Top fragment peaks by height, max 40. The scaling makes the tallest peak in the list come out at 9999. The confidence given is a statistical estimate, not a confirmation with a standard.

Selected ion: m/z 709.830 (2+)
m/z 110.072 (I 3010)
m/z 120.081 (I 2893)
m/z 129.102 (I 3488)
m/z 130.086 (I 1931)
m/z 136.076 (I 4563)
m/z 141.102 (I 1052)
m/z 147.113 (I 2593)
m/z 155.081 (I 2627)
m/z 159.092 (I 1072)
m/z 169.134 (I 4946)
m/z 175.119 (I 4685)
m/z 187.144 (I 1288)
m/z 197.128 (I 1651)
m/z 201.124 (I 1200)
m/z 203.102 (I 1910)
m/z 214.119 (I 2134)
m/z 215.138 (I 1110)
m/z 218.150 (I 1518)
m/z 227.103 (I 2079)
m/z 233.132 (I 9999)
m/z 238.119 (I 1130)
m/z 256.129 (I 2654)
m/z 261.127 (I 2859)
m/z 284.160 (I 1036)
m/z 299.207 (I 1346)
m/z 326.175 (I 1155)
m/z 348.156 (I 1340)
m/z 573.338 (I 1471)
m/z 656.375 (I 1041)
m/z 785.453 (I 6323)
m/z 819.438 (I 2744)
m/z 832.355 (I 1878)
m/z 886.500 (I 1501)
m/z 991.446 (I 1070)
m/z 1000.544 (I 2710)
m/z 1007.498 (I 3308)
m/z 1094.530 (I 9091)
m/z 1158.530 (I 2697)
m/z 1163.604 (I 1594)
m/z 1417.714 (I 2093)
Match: M[+15.9949]ISGM[+15.9949]YMGELVR [low, 55%]; M[+15.9949]ISGMYM[+15.9949]GELVR [very low, 35%]
The site of the modification is ambiguous.
Observed mass: 1417.645 Da
Annotation, assuming the first:
175.119	y1
573.338	y5
1158.530	y10
261.127	b2
348.156	b3
1007.498	y9-CH4SO
1094.530	y10-CH4SO
197.128	b2-CH4SO
284.160	b3-CH4SO
233.132	a2
136.076	imm Y

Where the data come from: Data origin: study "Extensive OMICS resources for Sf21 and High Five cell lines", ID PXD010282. Species listed for the study: Spodoptera frugiperda and Trichoplusia ni. Digestion enzyme: trypsin. The software merged each recognised isotope cluster into one peak at charge 1.